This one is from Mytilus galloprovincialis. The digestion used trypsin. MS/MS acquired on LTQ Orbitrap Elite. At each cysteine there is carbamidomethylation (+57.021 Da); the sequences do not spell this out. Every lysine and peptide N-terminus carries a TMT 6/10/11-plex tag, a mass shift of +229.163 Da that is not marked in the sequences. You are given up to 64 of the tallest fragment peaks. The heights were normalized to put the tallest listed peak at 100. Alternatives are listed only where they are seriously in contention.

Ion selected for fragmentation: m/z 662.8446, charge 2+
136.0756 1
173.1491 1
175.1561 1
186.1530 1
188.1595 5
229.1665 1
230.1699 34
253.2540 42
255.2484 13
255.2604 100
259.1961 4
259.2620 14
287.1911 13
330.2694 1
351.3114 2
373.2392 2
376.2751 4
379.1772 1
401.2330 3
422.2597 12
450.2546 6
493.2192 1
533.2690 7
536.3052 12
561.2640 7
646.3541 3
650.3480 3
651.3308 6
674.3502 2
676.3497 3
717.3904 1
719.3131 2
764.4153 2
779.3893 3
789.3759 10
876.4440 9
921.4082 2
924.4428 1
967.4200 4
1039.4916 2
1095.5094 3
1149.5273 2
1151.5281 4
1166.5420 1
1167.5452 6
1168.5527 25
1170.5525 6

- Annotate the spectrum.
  [(230.1699, "whole tag"), (259.1961, "a1"), (287.1911, "b1"), (373.2392, "a2"), (376.2751, "y1"), (401.2330, "b2"), (533.2690, "a3"), (536.3052, "y2"), (561.2640, "b3"), (646.3541, "a4"), (651.3308, "y3"), (674.3502, "b4"), (764.4153, "y4"), (789.3759, "b5"), (924.4428, "y5")]

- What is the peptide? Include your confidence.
  GNCIDCK
How sure: confident, 99%

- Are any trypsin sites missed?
  Zero missed sites.